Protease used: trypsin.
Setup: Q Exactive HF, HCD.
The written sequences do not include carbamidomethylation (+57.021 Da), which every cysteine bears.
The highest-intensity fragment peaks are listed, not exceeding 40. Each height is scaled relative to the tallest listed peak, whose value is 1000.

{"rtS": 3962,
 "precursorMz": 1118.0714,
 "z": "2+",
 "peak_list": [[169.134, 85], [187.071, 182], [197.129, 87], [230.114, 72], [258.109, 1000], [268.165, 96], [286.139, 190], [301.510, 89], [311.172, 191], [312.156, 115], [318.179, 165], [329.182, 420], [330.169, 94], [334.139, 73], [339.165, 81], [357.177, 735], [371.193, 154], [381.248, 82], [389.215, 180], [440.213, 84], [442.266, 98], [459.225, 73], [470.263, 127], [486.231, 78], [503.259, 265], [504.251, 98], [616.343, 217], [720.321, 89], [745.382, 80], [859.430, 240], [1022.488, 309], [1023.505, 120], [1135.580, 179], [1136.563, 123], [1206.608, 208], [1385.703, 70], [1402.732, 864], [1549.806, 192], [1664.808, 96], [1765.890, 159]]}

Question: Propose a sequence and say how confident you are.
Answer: ADAVITDFPVALYNELNAGGGK - very high, 99%

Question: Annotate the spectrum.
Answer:
258.109 → b3
1402.732 → y14
357.177 → b4
329.182 → a4
1022.488 → y10
503.259 → y6
859.430 → y9
616.343 → y7
1206.608 → y12
1549.806 → y15
286.139 → internal-DAV
187.071 → b2
389.215 → y5
1135.580 → y11
318.179 → y4
1765.890 → y17
470.263 → b5
312.156 → internal-ITD-H2O
442.266 → a5
268.165 → internal-PVA
330.169 → internal-ITD
197.129 → internal-PV
169.134 → internal-PV-CO
381.248 → internal-PVAL
339.165 → b4-H2O
745.382 → y8
486.231 → y6-NH3
459.225 → internal-DFPV
230.114 → a3
1385.703 → y14-NH3

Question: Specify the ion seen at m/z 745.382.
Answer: The m/z 745.382 peak is y8, meaning the last 8 residues (ELNAGGGK), charge 1+.

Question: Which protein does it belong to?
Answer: ABC transporter substrate-binding protein (OGH68_24620, A0ABY6IDS4), residues 229 to 250.

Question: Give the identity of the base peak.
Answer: m/z 258.109 corresponds to b3, i.e. the first 3 residues (ADA), charge 1+.